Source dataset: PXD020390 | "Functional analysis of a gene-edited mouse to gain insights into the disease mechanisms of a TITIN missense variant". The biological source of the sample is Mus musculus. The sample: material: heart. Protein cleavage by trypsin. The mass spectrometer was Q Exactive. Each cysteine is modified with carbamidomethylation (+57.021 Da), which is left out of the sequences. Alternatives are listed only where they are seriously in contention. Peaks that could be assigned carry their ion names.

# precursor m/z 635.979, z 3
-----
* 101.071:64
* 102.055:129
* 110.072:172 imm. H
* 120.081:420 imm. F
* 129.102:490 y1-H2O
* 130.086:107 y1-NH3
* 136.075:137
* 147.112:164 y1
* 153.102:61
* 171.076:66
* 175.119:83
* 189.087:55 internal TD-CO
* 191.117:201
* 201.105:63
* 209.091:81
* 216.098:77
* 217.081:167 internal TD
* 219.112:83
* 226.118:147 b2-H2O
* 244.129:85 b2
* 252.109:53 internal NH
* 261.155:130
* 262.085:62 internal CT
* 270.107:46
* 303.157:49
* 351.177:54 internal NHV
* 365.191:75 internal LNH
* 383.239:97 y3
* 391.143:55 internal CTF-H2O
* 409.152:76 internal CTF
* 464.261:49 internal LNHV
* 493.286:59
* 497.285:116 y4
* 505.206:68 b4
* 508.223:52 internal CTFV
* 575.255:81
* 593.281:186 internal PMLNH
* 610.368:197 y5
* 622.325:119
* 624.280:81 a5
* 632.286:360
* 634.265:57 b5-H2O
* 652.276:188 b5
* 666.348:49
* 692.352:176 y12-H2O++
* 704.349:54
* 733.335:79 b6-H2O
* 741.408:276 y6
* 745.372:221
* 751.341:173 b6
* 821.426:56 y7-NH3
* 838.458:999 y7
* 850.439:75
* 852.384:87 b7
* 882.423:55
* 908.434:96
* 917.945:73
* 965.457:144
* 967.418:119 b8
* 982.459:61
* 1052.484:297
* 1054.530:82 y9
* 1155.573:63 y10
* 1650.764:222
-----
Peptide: DKCTFVTDTPMLNHVK
Assignment confidence: 99%
Elemental formula: C82H132N22O26S2; Monoisotopic mass: 1904.9125 Da; Share of listed intensity explained: 62%; Cleavages seen: 12 of 15; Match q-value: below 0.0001
Further peaks fit a co-eluting peptide: KVQHELDEAEERADIAESQVNK (4+, m/z 635.32): y2 261.155, b4 493.286, b5 622.325, b7 850.439, b14 1650.764